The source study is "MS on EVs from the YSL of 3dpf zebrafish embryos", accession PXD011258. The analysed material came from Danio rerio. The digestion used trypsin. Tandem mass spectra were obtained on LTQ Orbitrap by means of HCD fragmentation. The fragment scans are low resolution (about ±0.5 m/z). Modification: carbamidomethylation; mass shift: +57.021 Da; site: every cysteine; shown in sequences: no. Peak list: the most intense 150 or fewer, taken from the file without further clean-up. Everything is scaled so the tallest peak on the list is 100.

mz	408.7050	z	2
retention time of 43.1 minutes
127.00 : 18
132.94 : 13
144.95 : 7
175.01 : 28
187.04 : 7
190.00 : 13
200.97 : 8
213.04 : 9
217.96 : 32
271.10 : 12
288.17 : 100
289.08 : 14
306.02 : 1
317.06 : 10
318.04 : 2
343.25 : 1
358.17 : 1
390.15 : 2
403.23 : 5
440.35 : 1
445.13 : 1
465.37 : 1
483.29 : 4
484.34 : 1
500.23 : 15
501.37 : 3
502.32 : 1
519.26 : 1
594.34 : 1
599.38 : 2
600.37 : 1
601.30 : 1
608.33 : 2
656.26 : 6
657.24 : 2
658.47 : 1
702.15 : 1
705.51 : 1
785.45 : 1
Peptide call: CGVPDIR - 99%
Chemical formula: C33H57N11O11S
Theoretical neutral mass: 815.3960 Da
Mass error: -0.6 ppm
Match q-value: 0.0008
Taxon: Danio rerio
Order taken from the database: none
Ions assigned: y(1) at 175.01, y(2) at 288.17, y(3) at 403.23, y(4) at 500.23, y(5) at 599.38, y(6) at 656.26, b(2) at 217.96, b(3) at 317.06, y(2)-NH3 at 271.10, y(4)-NH3 at 483.29, b(2)-NH3 at 200.97, a(1) at 132.94, a(2) at 190.00, y(4)-NH3 isotope at 484.34, y(4) isotope at 501.37, y(5) isotope at 600.37, y(6) isotope at 657.24